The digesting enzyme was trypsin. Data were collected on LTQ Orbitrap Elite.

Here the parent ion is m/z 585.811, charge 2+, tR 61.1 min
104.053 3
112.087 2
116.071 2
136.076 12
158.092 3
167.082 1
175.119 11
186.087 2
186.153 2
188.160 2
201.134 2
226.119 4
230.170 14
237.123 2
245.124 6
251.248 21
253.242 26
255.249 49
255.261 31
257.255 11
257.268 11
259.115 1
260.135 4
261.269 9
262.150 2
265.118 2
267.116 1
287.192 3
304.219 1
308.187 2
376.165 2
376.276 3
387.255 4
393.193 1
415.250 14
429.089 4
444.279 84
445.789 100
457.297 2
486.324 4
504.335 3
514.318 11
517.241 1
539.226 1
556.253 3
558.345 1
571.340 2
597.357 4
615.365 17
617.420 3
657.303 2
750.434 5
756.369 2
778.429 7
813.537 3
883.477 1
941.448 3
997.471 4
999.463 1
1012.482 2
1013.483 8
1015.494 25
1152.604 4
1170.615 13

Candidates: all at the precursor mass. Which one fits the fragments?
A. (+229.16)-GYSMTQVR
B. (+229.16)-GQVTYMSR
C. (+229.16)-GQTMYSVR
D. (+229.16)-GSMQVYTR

B, i.e. (+229.16)-GQVTYMSR. Matching b and y ions: 2 for A, 11 for B, 4 for C and 2 for D.

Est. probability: 0.99
Fragment matches: 615.365 b4; 230.170 whole tag; 415.250 b2; 1170.615 precursor; 136.076 Y immonium; 514.318 b3; 175.119 y1; 778.429 b5; 245.124 y2-NH3; 750.434 a5; 597.357 b4-H2O; 387.255 a2; 486.324 a3; 287.192 b1; 556.253 y4; 104.053 M immonium; 158.092 y1-NH3; 657.303 y5; 262.150 y2; 112.087 R-NH3 immonium; 756.369 y6; 376.165 y3-NH3; 539.226 y4-NH3; 393.193 y3